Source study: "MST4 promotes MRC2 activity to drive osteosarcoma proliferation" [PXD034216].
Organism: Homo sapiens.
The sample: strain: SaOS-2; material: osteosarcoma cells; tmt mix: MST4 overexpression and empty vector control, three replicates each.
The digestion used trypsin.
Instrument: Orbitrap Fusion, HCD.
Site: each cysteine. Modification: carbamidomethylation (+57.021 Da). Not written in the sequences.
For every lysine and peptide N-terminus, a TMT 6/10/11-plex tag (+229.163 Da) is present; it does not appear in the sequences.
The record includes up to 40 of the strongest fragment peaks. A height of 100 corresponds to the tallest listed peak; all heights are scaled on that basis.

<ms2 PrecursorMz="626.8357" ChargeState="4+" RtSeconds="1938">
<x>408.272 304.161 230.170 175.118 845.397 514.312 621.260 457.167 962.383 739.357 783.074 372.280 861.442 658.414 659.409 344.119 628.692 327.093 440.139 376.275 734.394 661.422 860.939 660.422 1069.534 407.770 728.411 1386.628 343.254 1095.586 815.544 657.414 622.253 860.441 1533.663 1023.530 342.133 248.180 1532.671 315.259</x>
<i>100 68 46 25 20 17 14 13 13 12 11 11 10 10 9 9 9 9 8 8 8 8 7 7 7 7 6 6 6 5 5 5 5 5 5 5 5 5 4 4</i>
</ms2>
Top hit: IKDPDASKPEDW(+15.99)DER
Assignment confidence: 0.75
Ion assignments: 175.118: y(1)+; 230.170: intact tag; 304.161: y(2)+; 315.259: a(1)+; 343.254: b(1)+; 408.272: b(3)++; 514.312: b(5)++; 621.260: y(4)+; 628.692: b(11)+++; 728.411: internal-PDASK; 734.394: b(13)+++; 739.357: y(10)++; 815.544: b(3)+; 845.397: y(12)++; 962.383: y(7)+